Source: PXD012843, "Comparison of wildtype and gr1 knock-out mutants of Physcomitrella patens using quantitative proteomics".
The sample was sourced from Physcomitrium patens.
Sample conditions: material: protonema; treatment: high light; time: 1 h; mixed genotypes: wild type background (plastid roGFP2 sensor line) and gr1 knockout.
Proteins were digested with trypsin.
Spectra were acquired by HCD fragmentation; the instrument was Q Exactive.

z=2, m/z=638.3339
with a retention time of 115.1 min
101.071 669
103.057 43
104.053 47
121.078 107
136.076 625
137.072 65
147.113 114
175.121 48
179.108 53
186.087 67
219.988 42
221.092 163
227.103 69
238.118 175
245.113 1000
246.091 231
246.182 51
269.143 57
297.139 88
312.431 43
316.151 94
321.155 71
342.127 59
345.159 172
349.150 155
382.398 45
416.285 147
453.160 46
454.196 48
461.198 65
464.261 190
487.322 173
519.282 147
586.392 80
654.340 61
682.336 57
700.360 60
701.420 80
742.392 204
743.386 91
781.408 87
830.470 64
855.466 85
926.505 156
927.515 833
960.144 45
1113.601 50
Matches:
#1 YGQPEDVAGLVK (prob. 0.99)
Mods: none
Formula: C57H90N14O19
Mass error: +2.0 ppm
Matched intensity: 53%
Bond coverage: 9 of 11
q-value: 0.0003
Protein's organism: Physcomitrium patens
Residues whose order the peaks leave open: Y1-G2, G9-L10
Identified fragments: 927.515 (y9) | 101.071 (immonium Q) | 136.076 (immonium Y) | 464.261 (y9 2+) | 487.322 (y5) | 221.092 (b2) | 349.150 (b3) | 416.285 (y4) | 519.282 (y10-H2O 2+) | 147.113 (y1) | 586.392 (y6) | 701.420 (y7) | 321.155 (a3) | 227.103 (internal PE) | 186.087 (internal GQ) | 830.470 (y8) | 342.127 (internal PED) | 246.182 (y2)